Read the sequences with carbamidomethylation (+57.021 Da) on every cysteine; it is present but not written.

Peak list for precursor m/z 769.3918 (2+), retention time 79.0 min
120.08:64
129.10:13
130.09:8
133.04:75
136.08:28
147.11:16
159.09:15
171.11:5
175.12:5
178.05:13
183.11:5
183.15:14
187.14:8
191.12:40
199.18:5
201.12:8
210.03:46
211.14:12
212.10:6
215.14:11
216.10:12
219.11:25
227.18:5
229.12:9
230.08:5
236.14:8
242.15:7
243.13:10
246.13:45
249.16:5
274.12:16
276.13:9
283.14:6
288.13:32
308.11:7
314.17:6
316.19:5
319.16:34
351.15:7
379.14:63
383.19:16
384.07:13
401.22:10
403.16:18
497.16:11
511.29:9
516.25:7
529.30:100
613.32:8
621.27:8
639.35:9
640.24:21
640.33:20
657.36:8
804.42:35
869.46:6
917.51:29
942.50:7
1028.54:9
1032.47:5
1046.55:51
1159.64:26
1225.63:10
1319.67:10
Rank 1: AFCIELFQPIGDK (0.99)
Elemental formula: C71H108N16O20S
Mass error: +2.9 ppm
Share of listed intensity explained: 71%
Protein's organism: Porites lobata
Residues the ladder does not order: A1-F2, P9-I10, G11-D12
Fragment annotation: y5 = 529.30 | imm C(cam) = 133.04 | imm F = 120.08 | b3 = 379.14 | y9 = 1046.55 | internal CI-CO = 246.13 | a2 = 191.12 | y7 = 804.42 | y3 = 319.16 | y8 = 917.51 | y10 = 1159.64 | b2 = 219.11 | y6-NH3 = 640.33 | internal CIE = 403.16 | internal PIGD = 383.19 | internal CI = 274.12 | y1 = 147.11 | internal PI-CO = 183.15 | y1-H2O = 129.10 | internal PI = 211.14 | internal IE-CO = 215.14 | y11 = 1319.67 | internal IE = 243.13 | y6-H2O = 639.35 | y5-H2O = 511.29 | y9-H2O = 1028.54 | internal FQ = 276.13 | y1-NH3 = 130.09 | b5 = 621.27 | y6 = 657.36 | internal FC = 308.11 | internal CIEL = 516.25 | a3 = 351.15 | internal IG = 171.11

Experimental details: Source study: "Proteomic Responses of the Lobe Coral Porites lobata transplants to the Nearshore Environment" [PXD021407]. The sample analysed here came from Porites lobata. Recorded for this sample: material: coral fragment; extract: host S9 post-mitochondrial protein fraction, tryptic digest. Proteins were proteolysed with trypsin. The peptide ions were fragmented by HCD; the mass spectrometer was Q Exactive.